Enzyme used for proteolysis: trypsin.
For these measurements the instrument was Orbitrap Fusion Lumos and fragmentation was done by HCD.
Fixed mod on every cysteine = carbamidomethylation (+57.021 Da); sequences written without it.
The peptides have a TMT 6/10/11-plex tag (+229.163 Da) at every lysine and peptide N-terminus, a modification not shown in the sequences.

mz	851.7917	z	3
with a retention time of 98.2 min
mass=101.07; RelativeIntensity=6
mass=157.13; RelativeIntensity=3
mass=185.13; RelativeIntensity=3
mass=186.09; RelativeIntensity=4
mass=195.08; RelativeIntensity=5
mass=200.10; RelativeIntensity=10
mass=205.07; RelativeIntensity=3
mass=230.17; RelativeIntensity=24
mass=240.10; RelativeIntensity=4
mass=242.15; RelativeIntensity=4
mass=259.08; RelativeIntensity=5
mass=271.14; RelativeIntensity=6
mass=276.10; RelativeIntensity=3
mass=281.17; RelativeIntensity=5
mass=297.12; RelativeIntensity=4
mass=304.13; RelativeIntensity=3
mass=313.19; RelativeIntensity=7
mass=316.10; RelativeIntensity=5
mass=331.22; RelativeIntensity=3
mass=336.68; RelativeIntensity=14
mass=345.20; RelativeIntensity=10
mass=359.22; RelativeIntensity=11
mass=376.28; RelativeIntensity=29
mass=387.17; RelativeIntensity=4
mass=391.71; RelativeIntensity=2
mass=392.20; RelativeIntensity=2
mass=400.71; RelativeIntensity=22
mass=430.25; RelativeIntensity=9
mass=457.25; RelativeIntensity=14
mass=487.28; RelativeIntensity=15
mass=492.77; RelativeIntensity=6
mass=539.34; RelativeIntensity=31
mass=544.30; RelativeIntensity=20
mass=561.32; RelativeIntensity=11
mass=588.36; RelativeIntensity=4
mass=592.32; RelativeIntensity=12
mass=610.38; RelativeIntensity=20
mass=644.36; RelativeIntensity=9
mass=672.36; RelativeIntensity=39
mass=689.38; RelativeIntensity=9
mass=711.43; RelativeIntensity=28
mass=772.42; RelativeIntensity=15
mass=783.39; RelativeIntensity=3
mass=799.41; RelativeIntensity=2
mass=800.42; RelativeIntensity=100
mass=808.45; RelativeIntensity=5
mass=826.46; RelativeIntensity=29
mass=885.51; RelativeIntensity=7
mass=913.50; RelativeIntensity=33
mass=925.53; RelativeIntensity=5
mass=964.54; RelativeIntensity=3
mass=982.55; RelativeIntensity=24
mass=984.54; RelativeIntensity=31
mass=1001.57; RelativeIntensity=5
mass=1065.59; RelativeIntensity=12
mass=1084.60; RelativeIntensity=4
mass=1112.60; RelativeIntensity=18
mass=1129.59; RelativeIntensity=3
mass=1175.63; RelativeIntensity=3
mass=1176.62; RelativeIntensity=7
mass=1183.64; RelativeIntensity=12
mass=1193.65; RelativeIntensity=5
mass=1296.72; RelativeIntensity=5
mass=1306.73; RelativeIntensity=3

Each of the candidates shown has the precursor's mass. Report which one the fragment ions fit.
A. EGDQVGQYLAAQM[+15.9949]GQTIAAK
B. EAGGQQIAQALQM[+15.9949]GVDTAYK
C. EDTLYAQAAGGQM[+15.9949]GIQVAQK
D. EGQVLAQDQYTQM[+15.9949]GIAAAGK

Which one? B, EAGGQQIAQALQM[+15.9949]GVDTAYK.

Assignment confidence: almost certain
Peak assignments: 376.28 is y1, 539.34 is y2, 610.38 is y3, 711.43 is y4, 826.46 is y5, 925.53 is y6, 982.55 is y7, 1129.59 is y8, 359.22 is b1, 430.25 is b2, 487.28 is b3, 544.30 is b4, 672.36 is b5, 800.42 is b6, 913.50 is b7, 984.54 is b8, 1112.60 is b9, 1183.64 is b10, 1296.72 is b11, 808.45 is y5-H2O, 964.54 is y7-H2O, 1065.59 is y8-CH4SO, 1193.65 is y9-CH4SO, 1306.73 is y10-CH4SO, 783.39 is b6-NH3, 331.22 is a1, 644.36 is a5, 772.42 is a6, 885.51 is a7, 1084.60 is a9, 157.13 is internal-IA-CO, 185.13 is internal-IA, 186.09 is internal-GQ, 200.10 is internal-AQ, 205.07 is internal-M[+15.9949]G, 242.15 is internal-QI, 271.14 is internal-AQA, 276.10 is internal-QM[+15.9949], 304.13 is internal-M[+15.9949]GV, 313.19 is internal-QIA, 101.07 is Imm-Q, 230.17 is whole tag